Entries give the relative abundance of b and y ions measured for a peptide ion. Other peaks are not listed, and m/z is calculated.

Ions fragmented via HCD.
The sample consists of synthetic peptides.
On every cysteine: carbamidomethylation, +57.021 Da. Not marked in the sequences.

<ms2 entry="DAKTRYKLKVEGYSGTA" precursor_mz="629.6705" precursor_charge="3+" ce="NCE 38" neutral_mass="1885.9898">
<mz_values>191.10 848.95 776.93 976.56 695.40 863.47 552.83 572.32 666.89 187.07 488.78 602.36 820.44 1104.65 735.38 432.24 248.12 1203.72 416.21 315.17 736.40 899.48 1332.76</mz_values>
<intensity_values>1000 373 350 291 281 270 262 215 203 198 165 163 150 143 132 98 83 68 54 53 50 50 36</intensity_values>
<ann>"y2" "b15^2+" "b13^2+" "b8" "b12^2+" "b7" "b9^2+" "b5" "b11^2+" "b2" "b8^2+" "b10^2+" "b14^2+" "b9" "b6" "b7^2+" "y3" "b10" "b4" "b3" "y13^2+" "b16^2+" "b11"</ann>
</ms2>

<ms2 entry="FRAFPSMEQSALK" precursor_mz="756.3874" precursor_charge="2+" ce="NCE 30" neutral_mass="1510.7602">
<mz_values>1252.58 147.11 260.20 1365.66 966.45 522.28 990.49 837.41 483.73 331.23 591.27 418.27 1181.54 547.76 1094.51 546.32 706.37 1208.60 626.79 675.37 304.18 375.21 1137.56 683.33 569.28</mz_values>
<intensity_values>1000 874 793 783 686 532 480 436 318 313 301 291 249 245 240 223 209 191 159 126 124 109 95 84 66</intensity_values>
<ann>"b11" "y1" "y2" "b12" "b8" "b4" "y9" "b7" "b8^2+" "y3" "b10^2+" "y4" "b10" "b9^2+" "b9" "y5" "b6" "y11" "b11^2+" "y6" "b2" "b3" "y10" "b12^2+" "y10^2+"</ann>
</ms2>

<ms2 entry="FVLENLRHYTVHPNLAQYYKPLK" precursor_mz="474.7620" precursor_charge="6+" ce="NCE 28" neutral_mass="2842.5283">
<mz_values>445.59 357.25 247.14 667.88 147.11 619.35 811.47 648.41 485.34 612.33 562.33 505.79 524.30 491.27 637.34 678.36 612.00 505.28 574.30 635.68 406.24 939.53 557.98 470.27 360.23 1010.57 686.87 260.20 489.27 586.81 872.50 324.71 785.76 1017.04 953.01 503.94 337.19 179.13 243.18</mz_values>
<intensity_values>1000 257 189 189 170 135 125 123 123 105 97 97 76 66 64 63 63 56 55 53 50 49 48 48 40 39 39 38 34 34 25 22 20 19 16 15 14 13 10</intensity_values>
<ann>"y11^3+" "y3" "b2" "y11^2+" "y1" "y10^2+" "y6" "y5" "y4" "y15^3+" "y9^2+" "y8^2+" "y13^3+" "y12^3+" "b10^2+" "b17^3+" "b15^3+" "b8^2+" "b14^3+" "b16^3+" "y6^2+" "y7" "y14^3+" "y7^2+" "b3" "y8" "b11^2+" "y2" "b4" "b9^2+" "b7" "y5^2+" "y19^3+" "b17^2+" "b16^2+" "b12^3+" "b8^3+" "y3^2+" "y4^2+"</ann>
</ms2>

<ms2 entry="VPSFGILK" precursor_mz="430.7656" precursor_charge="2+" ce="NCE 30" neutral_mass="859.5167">
<mz_values>381.23 664.40 761.46 577.37 147.11 260.20 430.30 197.13 373.28 601.33 284.16 488.25</mz_values>
<intensity_values>1000 325 290 88 68 54 53 45 10 8 5 2</intensity_values>
<ann>"y7^2+" "y6" "y7" "y5" "y1" "y2" "y4" "b2" "y3" "b6" "b3" "b5"</ann>
</ms2>

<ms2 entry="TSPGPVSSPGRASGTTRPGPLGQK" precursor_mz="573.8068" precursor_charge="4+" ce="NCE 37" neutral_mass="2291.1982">
<mz_values>877.47 669.70 585.32 650.69 618.34 927.00 790.44 1004.04 147.11 189.09 527.29 833.95 696.40 556.30 556.31 702.05 975.53 275.17 332.19</mz_values>
<intensity_values>1000 907 755 636 389 367 323 294 260 243 229 169 151 141 141 127 127 44 43</intensity_values>
<ann>"y18^2+" "y21^3+" "y18^3+" "y20^3+" "y19^3+" "y19^2+" "y16^2+" "y21^2+" "y1" "b2" "y16^3+" "y17^2+" "y7" "y17^3+" "y11^2+" "y22^3+" "y20^2+" "y2" "y3"</ann>
</ms2>

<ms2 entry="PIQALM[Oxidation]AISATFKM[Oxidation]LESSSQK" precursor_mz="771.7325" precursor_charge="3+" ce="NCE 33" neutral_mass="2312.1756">
<mz_values>211.14 339.20 1020.01 410.24 988.00 536.27 730.36 925.43 147.11 1052.03 1459.71 822.42 952.48 778.39 895.94 665.31 741.40 786.90 1053.52 1200.59 523.32 449.24 362.20 275.17 527.27 670.36 1301.64 1372.68 854.48 1108.57 889.46 686.84 600.80 651.32 225.12</mz_values>
<intensity_values>1000 889 529 517 437 423 323 308 304 303 297 292 277 261 228 218 209 195 163 163 153 144 133 125 122 115 113 66 58 57 51 50 48 39 26</intensity_values>
<ann>"b2" "b3" "b19^2+" "b4" "y18^2+" "y5" "y13^2+" "y8" "y1" "y19^2+" "y13" "y15^2+" "y17^2+" "y7" "y16^2+" "y6" "b7" "y14^2+" "y9" "y10" "b5" "y4" "y3" "y2" "y9^2+" "b6" "y11" "y12" "b8" "y20^2+" "b16^2+" "y12^2+" "y10^2+" "y11^2+" "y4^2+"</ann>
</ms2>

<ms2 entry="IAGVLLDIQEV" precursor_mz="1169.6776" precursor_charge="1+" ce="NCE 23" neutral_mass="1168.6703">
<mz_values>682.41 1052.60 923.56 795.50 454.30 567.39 985.56 716.38 829.47</mz_values>
<intensity_values>1000 925 673 638 301 245 183 164 151</intensity_values>
<ann>"b7" "b10" "b9" "b8" "b5" "b6" "y9" "y6" "y7"</ann>
</ms2>

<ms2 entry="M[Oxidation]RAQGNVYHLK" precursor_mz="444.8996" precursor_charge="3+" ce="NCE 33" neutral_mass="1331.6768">
<mz_values>397.26 674.30 260.20 659.39 503.24 147.11 375.18 252.12 304.14 773.37 830.45 280.66 936.44 330.20 280.63 337.66 199.13 537.25 387.19 188.09 415.73</mz_values>
<intensity_values>1000 921 583 566 457 438 346 202 200 191 148 138 125 110 93 90 87 76 45 42 30</intensity_values>
<ann>"y3" "b6" "y2" "y5" "b4" "y1" "b3" "b4^2+" "b2" "b7" "y7" "y4^2+" "b8" "y5^2+" "b5^2+" "b6^2+" "y3^2+" "b9^2+" "b7^2+" "b3^2+" "y7^2+"</ann>
</ms2>